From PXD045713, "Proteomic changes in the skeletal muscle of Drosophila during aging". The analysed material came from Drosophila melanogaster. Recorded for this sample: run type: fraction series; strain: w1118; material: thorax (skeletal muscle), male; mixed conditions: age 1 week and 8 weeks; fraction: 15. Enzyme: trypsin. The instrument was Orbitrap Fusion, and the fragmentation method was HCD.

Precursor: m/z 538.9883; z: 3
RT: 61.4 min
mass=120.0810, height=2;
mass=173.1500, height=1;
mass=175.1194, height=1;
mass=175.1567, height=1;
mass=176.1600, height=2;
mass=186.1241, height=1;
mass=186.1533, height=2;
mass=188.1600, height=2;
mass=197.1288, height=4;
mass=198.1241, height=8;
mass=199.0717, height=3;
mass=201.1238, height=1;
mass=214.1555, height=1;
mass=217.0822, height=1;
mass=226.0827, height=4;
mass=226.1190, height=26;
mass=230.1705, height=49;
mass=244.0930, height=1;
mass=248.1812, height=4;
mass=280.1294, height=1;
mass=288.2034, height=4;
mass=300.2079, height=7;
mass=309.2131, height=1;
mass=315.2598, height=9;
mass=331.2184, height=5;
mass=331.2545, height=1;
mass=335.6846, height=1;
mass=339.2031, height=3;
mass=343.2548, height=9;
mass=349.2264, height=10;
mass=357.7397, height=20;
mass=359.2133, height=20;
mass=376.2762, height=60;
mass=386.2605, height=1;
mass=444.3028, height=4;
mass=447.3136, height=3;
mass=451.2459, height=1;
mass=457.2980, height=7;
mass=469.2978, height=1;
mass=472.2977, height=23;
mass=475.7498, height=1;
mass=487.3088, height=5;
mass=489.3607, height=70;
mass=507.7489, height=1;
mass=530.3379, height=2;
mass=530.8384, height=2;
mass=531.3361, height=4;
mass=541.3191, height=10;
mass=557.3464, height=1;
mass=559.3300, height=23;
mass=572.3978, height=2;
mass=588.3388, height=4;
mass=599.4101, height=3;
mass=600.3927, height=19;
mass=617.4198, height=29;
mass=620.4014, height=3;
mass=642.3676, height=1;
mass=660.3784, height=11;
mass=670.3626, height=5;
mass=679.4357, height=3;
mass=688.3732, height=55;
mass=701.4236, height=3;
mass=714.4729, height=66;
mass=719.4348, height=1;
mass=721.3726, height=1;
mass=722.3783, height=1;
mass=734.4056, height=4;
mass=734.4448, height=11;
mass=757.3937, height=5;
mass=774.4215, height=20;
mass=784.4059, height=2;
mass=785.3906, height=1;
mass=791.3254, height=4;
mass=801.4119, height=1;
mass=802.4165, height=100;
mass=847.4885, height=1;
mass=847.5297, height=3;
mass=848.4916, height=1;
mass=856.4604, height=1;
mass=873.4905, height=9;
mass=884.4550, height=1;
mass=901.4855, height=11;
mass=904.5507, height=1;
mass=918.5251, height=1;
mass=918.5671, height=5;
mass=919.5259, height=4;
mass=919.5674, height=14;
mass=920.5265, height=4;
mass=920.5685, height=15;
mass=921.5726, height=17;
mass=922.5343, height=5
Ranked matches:
  [TMT6plex]-ELSENVPQLK[TMT6plex], high
Mods: a TMT 6/10/11-plex tag on the N-terminus and a TMT 6/10/11-plex tag on K10
Elemental formula: C66[13C]8H125N15[15N]2O22
Monoisotopic mass: 1613.9394 Da
Backbone bonds with an ion: 9 of 9
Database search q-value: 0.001
Precursor neutral mass: 1613.943 Da
Fragment matches: 376.2762 y1, 489.3607 y2, 617.4198 y3, 309.2131 y3(2+), 714.4729 y4, 357.7397 y4(2+), 359.2133 b1, 472.2977 b2, 559.3300 b3, 688.3732 b4, 802.4165 b5, 901.4855 b6, 599.4101 y3-H2O, 600.3927 y3-NH3, 349.2264 y4-NH3(2+), 541.3191 b3-H2O, 670.3626 b4-H2O, 784.4059 b5-H2O, 785.3906 b5-NH3, 884.4550 b6-NH3, 331.2184 a1, 444.3028 a2, 531.3361 a3, 660.3784 a4, 774.4215 a5, 873.4905 a6, 197.1288 internal VP, 198.1241 internal PQ-CO, 199.0717 internal SE-H2O, 201.1238 internal LS, 217.0822 internal SE, 226.0827 internal EN-H2O, 226.1190 internal PQ, 244.0930 internal EN, 339.2031 internal PQL, 230.1705 tag ion